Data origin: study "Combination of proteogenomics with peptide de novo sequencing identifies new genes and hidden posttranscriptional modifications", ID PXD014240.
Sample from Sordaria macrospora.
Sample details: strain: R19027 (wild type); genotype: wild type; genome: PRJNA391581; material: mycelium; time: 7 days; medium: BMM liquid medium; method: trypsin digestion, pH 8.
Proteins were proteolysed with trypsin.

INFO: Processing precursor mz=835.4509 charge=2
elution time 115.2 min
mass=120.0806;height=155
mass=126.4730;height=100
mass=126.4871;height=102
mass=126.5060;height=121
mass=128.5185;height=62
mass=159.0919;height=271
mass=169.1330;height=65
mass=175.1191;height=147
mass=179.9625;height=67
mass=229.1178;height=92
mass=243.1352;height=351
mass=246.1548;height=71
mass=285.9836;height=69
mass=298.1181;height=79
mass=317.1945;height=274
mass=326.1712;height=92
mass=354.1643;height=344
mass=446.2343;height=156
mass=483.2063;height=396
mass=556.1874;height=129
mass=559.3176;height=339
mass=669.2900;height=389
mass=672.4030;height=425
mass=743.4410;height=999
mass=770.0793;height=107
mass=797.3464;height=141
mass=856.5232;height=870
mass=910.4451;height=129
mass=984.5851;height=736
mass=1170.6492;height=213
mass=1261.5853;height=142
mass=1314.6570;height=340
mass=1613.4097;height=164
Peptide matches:
  QELEWQIALLEAAR [confident]
PTMs: none | Elemental formula: C75H120N20O23 | Precursor mass error: +2.2 ppm | Intensity explained: 75% | Cleavages seen: 10 of 13 | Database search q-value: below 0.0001 | Protein: NAD-dependent epimerase/dehydratase domain-containing protein (SMACR_06898, A0A8S8ZZ93) | Organism: Sordaria macrospora
Identified fragments:
159.0919 Imm-W
175.1191 y1
243.1352 int. EL
246.1548 y2
317.1945 y3
354.1643 b3-NH3
446.2343 y4
483.2063 b4-NH3
559.3176 y5
669.2900 b5-NH3
672.4030 y6
743.4410 y7
797.3464 b6-NH3
856.5232 y8
984.5851 y9
1170.6492 y10